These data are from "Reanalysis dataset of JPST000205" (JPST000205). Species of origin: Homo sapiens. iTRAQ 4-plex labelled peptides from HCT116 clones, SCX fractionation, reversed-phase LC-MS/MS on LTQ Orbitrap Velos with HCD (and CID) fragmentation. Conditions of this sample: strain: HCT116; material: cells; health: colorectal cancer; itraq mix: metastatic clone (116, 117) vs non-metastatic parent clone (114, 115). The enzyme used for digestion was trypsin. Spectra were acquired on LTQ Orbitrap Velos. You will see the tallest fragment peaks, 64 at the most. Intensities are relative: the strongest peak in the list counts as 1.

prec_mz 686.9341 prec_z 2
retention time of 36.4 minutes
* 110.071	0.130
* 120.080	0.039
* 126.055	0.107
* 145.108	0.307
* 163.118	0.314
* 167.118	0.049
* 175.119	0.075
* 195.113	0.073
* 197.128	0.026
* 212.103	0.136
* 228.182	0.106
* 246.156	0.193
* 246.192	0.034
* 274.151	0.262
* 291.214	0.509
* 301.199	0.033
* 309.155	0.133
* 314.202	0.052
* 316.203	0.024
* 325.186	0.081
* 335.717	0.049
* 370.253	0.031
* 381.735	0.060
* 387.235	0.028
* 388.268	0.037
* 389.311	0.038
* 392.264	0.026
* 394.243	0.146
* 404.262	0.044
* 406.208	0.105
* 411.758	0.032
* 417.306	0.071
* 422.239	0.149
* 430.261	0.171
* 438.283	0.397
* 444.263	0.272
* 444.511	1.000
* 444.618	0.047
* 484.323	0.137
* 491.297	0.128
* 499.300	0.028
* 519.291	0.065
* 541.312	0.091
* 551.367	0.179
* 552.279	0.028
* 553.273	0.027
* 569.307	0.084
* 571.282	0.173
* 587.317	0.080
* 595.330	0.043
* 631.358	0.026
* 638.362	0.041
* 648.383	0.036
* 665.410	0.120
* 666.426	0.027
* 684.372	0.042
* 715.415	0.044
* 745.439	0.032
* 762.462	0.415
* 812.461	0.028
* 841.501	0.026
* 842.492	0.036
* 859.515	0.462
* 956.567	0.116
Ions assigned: 291.214 [y1 +K[iTRAQ4plex]] | 438.283 [y2 +F] | 551.367 [y3 +L] | 665.410 [y4 +N] | 762.462 [y5 +P] | 381.735 [y5(2+)] | 859.515 [y6 +P] | 430.261 [y6(2+)] | 956.567 [y7 +P] | 417.306 [b1 +[iTRAQ4plex]-K[iTRAQ4plex]] | 411.758 [b5(2+)] | 648.383 [y4-NH3] | 745.439 [y5-NH3] | 842.492 [y6-NH3] | 389.311 [a1] | 309.155 [internal-PPN] | 325.186 [internal-PNL] | 406.208 [internal-PPPN] | 422.239 [internal-PPNL] | 519.291 [internal-PPPNL] | 569.307 [internal-PPNLF] | 120.080 [Imm-F] | 145.108 [whole tag]
Top hit: [iTRAQ4plex]-K[iTRAQ4plex]PPPNLFK[iTRAQ4plex]
Confidence in the match: near certain, 99%
Chemical formula: C58[13C]9H109N14[15N]3O13
Theoretical neutral mass: 1371.8604 Da
Bonds covered: 7 of 7
Source protein: Calpain-2 catalytic subunit (CAPN2, P17655)
Residues: 219-226
Taxon: Homo sapiens
Stretches of unproven order: none